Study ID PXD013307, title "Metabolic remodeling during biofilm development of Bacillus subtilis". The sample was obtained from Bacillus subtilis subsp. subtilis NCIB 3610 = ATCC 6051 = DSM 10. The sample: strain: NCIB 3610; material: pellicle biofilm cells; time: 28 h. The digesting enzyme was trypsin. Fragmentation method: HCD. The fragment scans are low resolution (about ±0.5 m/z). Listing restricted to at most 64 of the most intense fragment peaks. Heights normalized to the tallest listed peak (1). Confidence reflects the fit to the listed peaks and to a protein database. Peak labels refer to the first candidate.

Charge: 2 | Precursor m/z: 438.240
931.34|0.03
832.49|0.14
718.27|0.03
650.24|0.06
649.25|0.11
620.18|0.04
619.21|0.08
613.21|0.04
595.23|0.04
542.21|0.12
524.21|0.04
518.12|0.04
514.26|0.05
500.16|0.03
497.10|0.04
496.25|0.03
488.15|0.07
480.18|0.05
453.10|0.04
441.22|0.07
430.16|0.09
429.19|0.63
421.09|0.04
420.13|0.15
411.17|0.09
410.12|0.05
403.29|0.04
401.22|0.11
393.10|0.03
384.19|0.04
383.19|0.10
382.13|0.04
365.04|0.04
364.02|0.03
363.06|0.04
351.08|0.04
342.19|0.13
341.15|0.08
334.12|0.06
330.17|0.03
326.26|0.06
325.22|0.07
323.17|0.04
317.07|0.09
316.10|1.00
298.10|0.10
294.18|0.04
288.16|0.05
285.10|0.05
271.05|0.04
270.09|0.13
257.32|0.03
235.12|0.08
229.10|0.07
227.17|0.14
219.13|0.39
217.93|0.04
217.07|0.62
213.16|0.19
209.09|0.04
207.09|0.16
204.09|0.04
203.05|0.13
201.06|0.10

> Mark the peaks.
{"y2-18": 201.06, "b2": 217.07, "y2": 219.13, "a3": 288.16, "b3-18": 298.10, "b3": 316.10, "y3": 334.12, "a4": 401.22, "b4-18": 411.17, "a5": 514.26, "b5-18": 524.21, "b5": 542.21}

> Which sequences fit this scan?
SEVLIDSI, 98%